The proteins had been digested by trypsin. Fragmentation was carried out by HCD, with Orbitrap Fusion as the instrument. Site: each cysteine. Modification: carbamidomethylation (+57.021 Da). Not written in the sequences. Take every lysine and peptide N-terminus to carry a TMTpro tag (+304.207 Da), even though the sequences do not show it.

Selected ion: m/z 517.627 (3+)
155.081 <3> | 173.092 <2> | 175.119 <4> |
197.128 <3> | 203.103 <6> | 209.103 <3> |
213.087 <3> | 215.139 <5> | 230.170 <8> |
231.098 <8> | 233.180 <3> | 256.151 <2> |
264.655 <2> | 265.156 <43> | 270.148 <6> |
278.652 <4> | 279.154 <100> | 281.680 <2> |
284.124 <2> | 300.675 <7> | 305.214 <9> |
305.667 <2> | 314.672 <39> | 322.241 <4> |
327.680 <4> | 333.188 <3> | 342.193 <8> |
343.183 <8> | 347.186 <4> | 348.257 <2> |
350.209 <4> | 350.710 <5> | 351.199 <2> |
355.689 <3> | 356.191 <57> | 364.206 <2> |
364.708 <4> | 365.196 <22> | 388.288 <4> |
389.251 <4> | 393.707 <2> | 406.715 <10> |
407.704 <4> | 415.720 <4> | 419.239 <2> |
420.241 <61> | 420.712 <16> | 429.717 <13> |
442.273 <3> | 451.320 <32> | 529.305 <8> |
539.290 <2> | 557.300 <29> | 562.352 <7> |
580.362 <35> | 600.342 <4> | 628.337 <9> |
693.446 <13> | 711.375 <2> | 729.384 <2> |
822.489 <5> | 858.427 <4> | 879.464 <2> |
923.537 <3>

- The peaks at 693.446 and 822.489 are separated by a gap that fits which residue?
  The gap is 129.043, which matches glutamate (E), residue mass 129.043.

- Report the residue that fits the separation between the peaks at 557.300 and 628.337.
  Spacing 71.037 -> alanine (A), residue mass 71.037.

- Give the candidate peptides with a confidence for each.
  DHATEIEK (very strong)

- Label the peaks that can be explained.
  [(451.320, "y1"), (580.362, "y2"), (693.446, "y3"), (822.489, "y4"), (923.537, "y5"), (420.241, "b1"), (557.300, "b2"), (279.154, "b2++"), (628.337, "b3"), (314.672, "b3++"), (729.384, "b4"), (365.196, "b4++"), (858.427, "b5"), (429.717, "b5++"), (562.352, "y2-H2O"), (281.680, "y2-H2O++"), (539.290, "b2-H2O"), (270.148, "b2-H2O++"), (305.667, "b3-H2O++"), (711.375, "b4-H2O"), (356.191, "b4-H2O++"), (420.712, "b5-H2O++"), (529.305, "a2"), (600.342, "a3"), (155.081, "internal AT-H2O"), (173.092, "internal AT"), (203.103, "internal TE-CO"), (209.103, "internal HA"), (213.087, "internal TE-H2O"), (231.098, "internal TE"), (305.214, "intact tag")]

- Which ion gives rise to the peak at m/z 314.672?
  The ion at m/z 314.672 is b3++, corresponding to the first 3 residues (DHA), charge 2+.